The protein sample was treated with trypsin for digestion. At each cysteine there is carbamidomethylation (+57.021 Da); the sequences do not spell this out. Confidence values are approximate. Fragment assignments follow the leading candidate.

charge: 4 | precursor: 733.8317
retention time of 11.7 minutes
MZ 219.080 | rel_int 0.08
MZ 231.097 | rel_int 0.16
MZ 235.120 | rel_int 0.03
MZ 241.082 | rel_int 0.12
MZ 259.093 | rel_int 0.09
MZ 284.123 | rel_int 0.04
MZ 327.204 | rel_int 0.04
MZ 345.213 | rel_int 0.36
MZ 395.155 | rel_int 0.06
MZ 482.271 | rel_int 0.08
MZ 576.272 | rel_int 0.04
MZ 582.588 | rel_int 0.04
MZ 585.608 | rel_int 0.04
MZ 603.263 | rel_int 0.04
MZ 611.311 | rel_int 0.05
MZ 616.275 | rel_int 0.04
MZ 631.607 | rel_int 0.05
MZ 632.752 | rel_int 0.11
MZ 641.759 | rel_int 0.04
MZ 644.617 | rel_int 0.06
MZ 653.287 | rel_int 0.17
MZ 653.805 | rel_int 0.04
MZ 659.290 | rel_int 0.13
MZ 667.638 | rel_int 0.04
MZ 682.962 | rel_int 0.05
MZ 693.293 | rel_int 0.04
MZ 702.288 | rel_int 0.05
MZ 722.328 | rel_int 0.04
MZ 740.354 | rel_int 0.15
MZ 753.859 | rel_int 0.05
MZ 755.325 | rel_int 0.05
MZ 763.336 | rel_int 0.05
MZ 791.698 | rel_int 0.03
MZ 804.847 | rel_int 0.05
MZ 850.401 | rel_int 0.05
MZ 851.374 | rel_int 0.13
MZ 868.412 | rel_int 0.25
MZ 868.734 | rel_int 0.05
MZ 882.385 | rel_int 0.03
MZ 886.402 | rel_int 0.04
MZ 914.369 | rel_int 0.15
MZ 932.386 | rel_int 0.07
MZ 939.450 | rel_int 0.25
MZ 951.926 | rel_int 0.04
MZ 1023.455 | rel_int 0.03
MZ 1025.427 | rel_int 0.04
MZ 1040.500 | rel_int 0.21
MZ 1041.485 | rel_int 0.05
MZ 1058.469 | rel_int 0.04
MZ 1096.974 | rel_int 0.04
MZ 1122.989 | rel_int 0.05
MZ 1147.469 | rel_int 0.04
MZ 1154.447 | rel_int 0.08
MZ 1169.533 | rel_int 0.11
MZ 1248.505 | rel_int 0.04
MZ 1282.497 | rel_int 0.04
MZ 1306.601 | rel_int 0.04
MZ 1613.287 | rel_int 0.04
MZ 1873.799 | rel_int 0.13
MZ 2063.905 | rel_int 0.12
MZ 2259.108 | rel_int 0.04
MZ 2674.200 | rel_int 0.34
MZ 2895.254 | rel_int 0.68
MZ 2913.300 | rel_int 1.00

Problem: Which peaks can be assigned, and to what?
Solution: 345.213 -> y3, 482.271 -> y4, 611.311 -> y5, 740.354 -> y6, 868.412 -> y7, 939.450 -> y8, 1040.500 -> y9, 1169.533 -> y10, 1306.601 -> y11, 653.805 -> y11++, 753.859 -> y13++, 667.638 -> y17+++, 1058.469 -> y18++, 1122.989 -> y19++, 791.698 -> y20+++, 2674.200 -> y23, 259.093 -> b2, 932.386 -> b8, 882.385 -> b15++, 631.607 -> b16+++, 1096.974 -> b19++, 327.204 -> y3-H2O, 850.401 -> y7-H2O, 851.374 -> y7-NH3, 1023.455 -> y9-NH3, 576.272 -> y10-H2O++, 241.082 -> b2-H2O, 914.369 -> b8-H2O, 755.325 -> b13-H2O++, 804.847 -> b14-H2O++, 231.097 -> a2, 235.120 -> int(HP)

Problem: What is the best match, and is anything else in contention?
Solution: EEATEKEDVEEHTVHETAQEEHPTK
ID confidence: high
Other possibilities: none

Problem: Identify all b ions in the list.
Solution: b2, b8, b15, b16 and b19.

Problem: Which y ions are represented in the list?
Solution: y3, y4, y5, y6, y7, y8, y9, y10, y11, y13, y17, y18, y19, y20 and y23.

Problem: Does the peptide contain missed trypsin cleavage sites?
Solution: Number missed: 1, directly after K6.

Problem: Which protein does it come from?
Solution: AMP-activated protein kinase glycogen-binding domain-containing protein (SMACR_07073, A0A8S8ZLW7), residues 612 to 636.